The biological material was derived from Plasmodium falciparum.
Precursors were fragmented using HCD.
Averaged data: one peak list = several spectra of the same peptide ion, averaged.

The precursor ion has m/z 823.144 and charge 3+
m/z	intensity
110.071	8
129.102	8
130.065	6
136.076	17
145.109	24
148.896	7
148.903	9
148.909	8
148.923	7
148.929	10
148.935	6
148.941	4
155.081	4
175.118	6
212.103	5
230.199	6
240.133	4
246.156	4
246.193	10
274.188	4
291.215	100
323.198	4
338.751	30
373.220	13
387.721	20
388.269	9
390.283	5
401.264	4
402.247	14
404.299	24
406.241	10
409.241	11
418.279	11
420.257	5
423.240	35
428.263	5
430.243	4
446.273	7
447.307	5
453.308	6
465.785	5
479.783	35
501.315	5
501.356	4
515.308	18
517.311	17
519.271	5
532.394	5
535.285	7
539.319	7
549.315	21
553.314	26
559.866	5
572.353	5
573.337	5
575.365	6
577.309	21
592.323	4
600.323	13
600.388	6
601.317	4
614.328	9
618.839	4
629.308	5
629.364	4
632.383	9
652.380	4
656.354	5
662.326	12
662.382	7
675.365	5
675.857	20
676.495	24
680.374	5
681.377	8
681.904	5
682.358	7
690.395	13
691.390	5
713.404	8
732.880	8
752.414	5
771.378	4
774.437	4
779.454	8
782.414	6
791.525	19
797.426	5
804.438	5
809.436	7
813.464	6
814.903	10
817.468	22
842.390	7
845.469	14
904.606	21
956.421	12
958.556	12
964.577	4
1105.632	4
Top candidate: [+144.1021]-NK[+144.1021]NEALFMNNVIDK[+144.1021]IK[+144.1021] - firm, 99%
Chemical formula: C99[13C]12H187N27[15N]4O29S
Calculated mass: 2466.4116 Da
Explained intensity: 45%
Cleavages seen: 13 of 15
Ion assignments:
intact tag: 145.109
y1-NH3: 274.188
y1: 291.215
b3++: 323.198
y3++: 338.751
b4++: 387.721
y2: 404.299
b5++: 423.240
b6++: 479.783
int IDK[+144.1021]: 501.315
b7++: 553.314
int VIDK[+144.1021]: 600.388
b8++: 618.839
b9++: 675.857
y3: 676.495
y9++: 681.904
b10++: 732.880
b4: 774.437
b11++: 782.414
y4: 791.525
precursor-NH3+++: 817.468
b5: 845.469
y5: 904.606
b6: 958.556
b7: 1105.632